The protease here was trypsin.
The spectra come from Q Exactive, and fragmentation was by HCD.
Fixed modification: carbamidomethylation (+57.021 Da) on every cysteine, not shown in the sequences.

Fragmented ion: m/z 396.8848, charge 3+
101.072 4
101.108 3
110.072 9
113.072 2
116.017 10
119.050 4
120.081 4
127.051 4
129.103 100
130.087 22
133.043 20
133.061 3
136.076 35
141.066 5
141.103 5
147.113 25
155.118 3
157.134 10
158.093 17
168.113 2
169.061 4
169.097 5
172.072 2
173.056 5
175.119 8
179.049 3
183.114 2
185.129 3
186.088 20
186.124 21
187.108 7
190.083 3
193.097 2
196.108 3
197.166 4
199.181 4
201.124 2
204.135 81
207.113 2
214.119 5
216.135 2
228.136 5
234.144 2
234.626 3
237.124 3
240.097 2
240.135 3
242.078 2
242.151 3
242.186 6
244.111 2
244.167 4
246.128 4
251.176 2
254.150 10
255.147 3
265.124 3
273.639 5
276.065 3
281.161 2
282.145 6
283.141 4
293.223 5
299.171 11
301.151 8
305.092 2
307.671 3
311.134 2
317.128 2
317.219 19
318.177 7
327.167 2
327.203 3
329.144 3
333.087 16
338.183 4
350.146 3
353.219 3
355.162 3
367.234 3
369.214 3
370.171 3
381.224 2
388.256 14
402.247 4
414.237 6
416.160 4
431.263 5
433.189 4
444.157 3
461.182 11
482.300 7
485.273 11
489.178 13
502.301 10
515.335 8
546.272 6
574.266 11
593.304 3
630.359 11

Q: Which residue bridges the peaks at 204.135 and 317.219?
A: The gap equals 113.084 and corresponds to leucine or isoleucine (L/I), which has a residue mass of 113.084.

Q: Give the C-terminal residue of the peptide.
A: K = lysine.

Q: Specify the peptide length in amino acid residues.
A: Residues: 11.

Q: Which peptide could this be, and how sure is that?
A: IKGDCLNAIGK, probability 0.99

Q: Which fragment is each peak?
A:
immonium K: 101.108
y1-H2O: 129.103
y1-NH3: 130.087
immonium C(cam): 133.043
b3-H2O 2+: 141.103
y1: 147.113
y2-H2O: 186.124
y2-NH3: 187.108
y2: 204.135
internal-AIG: 242.151
b2: 242.186
internal-LNA: 299.171
internal-KGD: 301.151
y3: 317.219
internal-GDC: 333.087
y4: 388.256
b4: 414.237
internal-KGDC: 461.182
y5-NH3: 485.273
y5: 502.301
a5: 546.272
b5: 574.266

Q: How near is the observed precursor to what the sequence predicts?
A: The mass error is -0.6 ppm, as the calculated m/z is 396.8850.

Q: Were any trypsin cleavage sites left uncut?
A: 1 skipped, after K2.

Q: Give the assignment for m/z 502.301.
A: The peak at m/z 502.301 is the ion y5, which here means the last 5 residues (NAIGK), charge 1+.

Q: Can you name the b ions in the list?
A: b2, b4 and b5.